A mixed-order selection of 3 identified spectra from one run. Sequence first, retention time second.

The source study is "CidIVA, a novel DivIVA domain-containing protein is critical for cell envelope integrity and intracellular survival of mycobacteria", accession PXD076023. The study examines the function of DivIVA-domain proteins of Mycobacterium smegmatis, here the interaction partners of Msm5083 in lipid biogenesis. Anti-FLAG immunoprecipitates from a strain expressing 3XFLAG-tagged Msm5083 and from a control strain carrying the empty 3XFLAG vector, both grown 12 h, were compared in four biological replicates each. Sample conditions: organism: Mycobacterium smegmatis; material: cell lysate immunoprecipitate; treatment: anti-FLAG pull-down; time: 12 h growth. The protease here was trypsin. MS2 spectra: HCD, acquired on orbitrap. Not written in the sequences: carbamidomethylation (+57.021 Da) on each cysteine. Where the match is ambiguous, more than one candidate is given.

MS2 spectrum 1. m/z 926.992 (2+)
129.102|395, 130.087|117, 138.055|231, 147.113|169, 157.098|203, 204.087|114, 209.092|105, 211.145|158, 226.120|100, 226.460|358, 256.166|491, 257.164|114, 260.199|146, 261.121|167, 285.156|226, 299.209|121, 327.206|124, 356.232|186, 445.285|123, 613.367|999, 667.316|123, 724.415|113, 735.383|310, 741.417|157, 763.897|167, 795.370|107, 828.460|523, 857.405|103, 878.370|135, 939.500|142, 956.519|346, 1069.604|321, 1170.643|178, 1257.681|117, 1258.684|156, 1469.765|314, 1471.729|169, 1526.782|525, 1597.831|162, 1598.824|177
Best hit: GVVAGPDSTLQSQPANAIK - firm, 99%
What each peak is:
129.102|395 (a2+), 130.087|117 (y1-NH3+), 138.055|231 (unassigned), 147.113|169 (y1+), 157.098|203 (b2+), 204.087|114 (unassigned), 209.092|105 (unassigned), 211.145|158 (unassigned), 226.120|100 (internal QP), 226.460|358 (unassigned), 256.166|491 (b3+), 257.164|114 (unassigned), 260.199|146 (y2+), 261.121|167 (unassigned), 285.156|226 (unassigned), 299.209|121 (a4+), 327.206|124 (b4+), 356.232|186 (unassigned), 445.285|123 (y4+), 613.367|999 (y6+), 667.316|123 (unassigned), 724.415|113 (unassigned), 735.383|310 (y14++), 741.417|157 (y7+), 763.897|167 (y15++), 795.370|107 (unassigned), 828.460|523 (y8+), 857.405|103 (unassigned), 878.370|135 (unassigned), 939.500|142 (y9-NH3+), 956.519|346 (y9+), 1069.604|321 (y10+), 1170.643|178 (y11+), 1257.681|117 (y12+), 1258.684|156 (y12+ iso1), 1469.765|314 (y14+), 1471.729|169 (unassigned), 1526.782|525 (y15+), 1597.831|162 (y16+), 1598.824|177 (y16+ iso1)
Eluted at 29.8 min

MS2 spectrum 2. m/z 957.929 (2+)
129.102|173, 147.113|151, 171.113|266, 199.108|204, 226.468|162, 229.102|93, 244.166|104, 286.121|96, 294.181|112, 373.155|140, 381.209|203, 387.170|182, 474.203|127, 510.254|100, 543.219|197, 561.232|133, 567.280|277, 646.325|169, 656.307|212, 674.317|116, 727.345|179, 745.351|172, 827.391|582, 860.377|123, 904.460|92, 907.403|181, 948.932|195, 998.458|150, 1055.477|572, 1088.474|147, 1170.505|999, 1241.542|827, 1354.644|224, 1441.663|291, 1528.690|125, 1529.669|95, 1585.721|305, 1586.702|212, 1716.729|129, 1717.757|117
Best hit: TPMGSSLAN(deam)GGNPYGESFK - firm, 99%
What each peak is:
129.102|173 (y1-H2O+), 147.113|151 (y1+), 171.113|266 (a2+), 199.108|204 (b2+), 226.468|162 (unassigned), 229.102|93 (internal PM), 244.166|104 (unassigned), 286.121|96 (internal PMG), 294.181|112 (y2+), 373.155|140 (internal PMGS), 381.209|203 (y3+), 387.170|182 (b4+), 474.203|127 (b5+), 510.254|100 (y4+), 543.219|197 (b6-H2O+), 561.232|133 (b6+), 567.280|277 (y5+), 646.325|169 (a7+), 656.307|212 (b7-H2O+), 674.317|116 (b7+), 727.345|179 (b8-H2O+), 745.351|172 (b8+), 827.391|582 (y7+), 860.377|123 (b9+), 904.460|92 (unassigned), 907.403|181 (y18++), 948.932|195 (prec-H2O++), 998.458|150 (y9+), 1055.477|572 (y10+), 1088.474|147 (b12+), 1170.505|999 (y11+), 1241.542|827 (y12+), 1354.644|224 (y13+), 1441.663|291 (y14+), 1528.690|125 (y15+), 1529.669|95 (unassigned), 1585.721|305 (y16+), 1586.702|212 (unassigned), 1716.729|129 (y17+), 1717.757|117 (unassigned)
Eluted at 32.6 min

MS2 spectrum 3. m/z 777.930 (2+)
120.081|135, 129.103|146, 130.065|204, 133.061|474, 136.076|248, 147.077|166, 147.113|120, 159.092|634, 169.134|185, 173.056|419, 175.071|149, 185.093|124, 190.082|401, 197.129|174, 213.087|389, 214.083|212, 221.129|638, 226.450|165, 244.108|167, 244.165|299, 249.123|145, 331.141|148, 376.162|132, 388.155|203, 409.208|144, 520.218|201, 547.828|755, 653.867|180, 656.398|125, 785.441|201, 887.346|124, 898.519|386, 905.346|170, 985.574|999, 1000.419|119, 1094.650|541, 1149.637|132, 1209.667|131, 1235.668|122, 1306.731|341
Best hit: TFPDPVIEVAIEPK - good, 90%
What each peak is:
120.081|135 (immonium F), 129.103|146 (y1-H2O+), 130.065|204 (unassigned), 133.061|474 (unassigned), 136.076|248 (unassigned), 147.077|166 (unassigned), 147.113|120 (y1+), 159.092|634 (unassigned), 169.134|185 (unassigned), 173.056|419 (unassigned), 175.071|149 (unassigned), 185.093|124 (unassigned), 190.082|401 (unassigned), 197.129|174 (unassigned), 213.087|389 (unassigned), 214.083|212 (unassigned), 221.129|638 (a2+), 226.450|165 (unassigned), 244.108|167 (unassigned), 244.165|299 (y2+), 249.123|145 (b2+), 331.141|148 (unassigned), 376.162|132 (unassigned), 388.155|203 (unassigned), 409.208|144 (internal PDPV), 520.218|201 (unassigned), 547.828|755 (y10++), 653.867|180 (y12++), 656.398|125 (y6+), 785.441|201 (y7+), 887.346|124 (unassigned), 898.519|386 (y8+), 905.346|170 (unassigned), 985.574|999 (unassigned), 1000.419|119 (unassigned), 1094.650|541 (y10+), 1149.637|132 (unassigned), 1209.667|131 (y11+), 1235.668|122 (unassigned), 1306.731|341 (y12+)
Eluted at 48.6 min